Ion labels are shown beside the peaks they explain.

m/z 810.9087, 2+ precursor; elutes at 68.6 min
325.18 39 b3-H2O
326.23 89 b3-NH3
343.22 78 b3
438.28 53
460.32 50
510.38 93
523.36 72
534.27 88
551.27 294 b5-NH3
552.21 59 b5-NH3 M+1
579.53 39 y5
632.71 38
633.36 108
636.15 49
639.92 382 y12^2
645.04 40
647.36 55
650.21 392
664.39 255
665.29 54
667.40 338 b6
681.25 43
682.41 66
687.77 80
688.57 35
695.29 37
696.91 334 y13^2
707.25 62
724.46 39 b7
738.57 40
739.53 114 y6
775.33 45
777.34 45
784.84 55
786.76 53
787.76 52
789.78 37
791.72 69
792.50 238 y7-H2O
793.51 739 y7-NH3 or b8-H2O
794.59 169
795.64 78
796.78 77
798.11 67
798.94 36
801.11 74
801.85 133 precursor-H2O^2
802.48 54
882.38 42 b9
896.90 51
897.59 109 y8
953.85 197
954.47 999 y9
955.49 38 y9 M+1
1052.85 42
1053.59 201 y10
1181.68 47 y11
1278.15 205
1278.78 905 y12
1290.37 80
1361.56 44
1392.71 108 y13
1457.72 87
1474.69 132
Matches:
  NNNPQVGSAC[Carbamidomethyl]LEAIK[Label:13C(6)]	99%
Mods: carbamidomethylation on C10 and a heavy SILAC label on K15
Calculated monoisotopic mass: 1619.8033 Da
Backbone bonds with an ion: 8 of 14
Source protein: Decapping nuclease RAI1 (RAI1, P53063)
Residues: 304-318
Taxon: Saccharomyces cerevisiae
Observed mass: 1619.803 Da
Order not fixed by the main ion series: S8-A9, L11-K15

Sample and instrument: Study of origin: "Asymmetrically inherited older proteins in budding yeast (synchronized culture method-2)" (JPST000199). The biological source of the sample is Saccharomyces cerevisiae. The study seeks yeast proteins whose older copies are preferentially retained by mother cells at division, which may contribute to replicative aging. Virgin G1 cells were grown through one synchronized cycle while newly synthesized proteins were labelled with stable-isotope amino acids; mother and daughter cells were then separated and their proteomes analysed in three datasets, each fractionated. Experimental condition: run type: fraction series; material: daughter cells; time: one synchronized cell cycle from virgin G1 cells; fraction: 9. The protease used was trypsin. Source instrument: LTQ Orbitrap. Fragments were measured at unit resolution, so match them within 0.5 m/z.